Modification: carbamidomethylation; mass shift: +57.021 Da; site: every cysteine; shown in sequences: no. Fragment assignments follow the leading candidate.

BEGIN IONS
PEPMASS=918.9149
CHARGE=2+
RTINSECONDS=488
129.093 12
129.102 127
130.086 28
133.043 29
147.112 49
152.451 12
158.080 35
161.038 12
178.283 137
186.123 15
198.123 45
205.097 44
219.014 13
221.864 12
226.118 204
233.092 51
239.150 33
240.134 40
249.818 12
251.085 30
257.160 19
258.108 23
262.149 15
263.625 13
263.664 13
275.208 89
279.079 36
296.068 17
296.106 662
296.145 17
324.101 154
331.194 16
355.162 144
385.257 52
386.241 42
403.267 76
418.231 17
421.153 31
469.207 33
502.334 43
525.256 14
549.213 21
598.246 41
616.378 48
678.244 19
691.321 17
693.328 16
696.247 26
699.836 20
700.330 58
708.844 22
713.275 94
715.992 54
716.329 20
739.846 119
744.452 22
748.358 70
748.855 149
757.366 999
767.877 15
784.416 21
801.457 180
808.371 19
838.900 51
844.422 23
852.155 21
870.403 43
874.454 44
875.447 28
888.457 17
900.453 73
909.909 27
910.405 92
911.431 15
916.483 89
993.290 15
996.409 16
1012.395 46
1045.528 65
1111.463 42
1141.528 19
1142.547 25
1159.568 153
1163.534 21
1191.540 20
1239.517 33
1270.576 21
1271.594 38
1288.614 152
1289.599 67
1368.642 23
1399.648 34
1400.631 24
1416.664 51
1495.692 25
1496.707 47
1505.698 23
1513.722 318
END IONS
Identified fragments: 147.112 y1 +K, 275.208 y2 +K, 403.267 y3 +Q, 502.334 y4 +V, 616.378 y5 +N, 801.457 y7 +GQ, 916.483 y8 +D, 1045.528 y9 +E, 1159.568 y10 +N, 1288.614 y11 +E, 1416.664 y12 +Q, 708.844 y12(2+), 1513.722 y13 +P, 757.366 y13(2+), 838.900 y14(2+) +Y, 324.101 b2 +CY, 421.153 b3 +P, 549.213 b4 +Q, 129.102 y1-H2O, 130.086 y1-NH3, 385.257 y3-H2O, 386.241 y3-NH3, 1142.547 y10-NH3, 1271.594 y11-NH3, 1399.648 y12-NH3, 699.836 y12-H2O(2+), 700.330 y12-NH3(2+), 1496.707 y13-NH3, 748.358 y13-H2O(2+), 748.855 y13-NH3(2+), 133.043 a1, 296.106 a2, 909.909 p-H2O(2+), 910.405 p-NH3(2+), 198.123 PQ-CO internal, 226.118 PQ internal, 257.160 QK internal, 258.108 QE internal, 355.162 PQE internal, 469.207 PQEN internal, 598.246 PQENE internal, 713.275 PQENED internal
Proposed peptide: CYPQENEDGQNVQKK [99%]
PTMs: only the fixed ones; Chemical formula: C75H117N23O29S; Monoisotopic mass: 1835.8108 Da; Error: +2.4 ppm; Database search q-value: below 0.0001

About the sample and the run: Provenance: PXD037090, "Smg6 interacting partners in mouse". The sample is from Mus musculus. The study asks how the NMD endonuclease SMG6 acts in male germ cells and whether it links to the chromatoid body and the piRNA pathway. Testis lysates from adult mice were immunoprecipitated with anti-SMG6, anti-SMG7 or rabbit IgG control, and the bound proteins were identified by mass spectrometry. Experimental condition: material: chromatoid body from testis; genotype: Smg6 germ-cell conditional knockout (Ngn3-Cre); extract: DDX4 immunoprecipitation (chromatoid body isolation). The digesting enzyme was trypsin. MS instrument: LTQ Orbitrap Elite | fragmentation: HCD.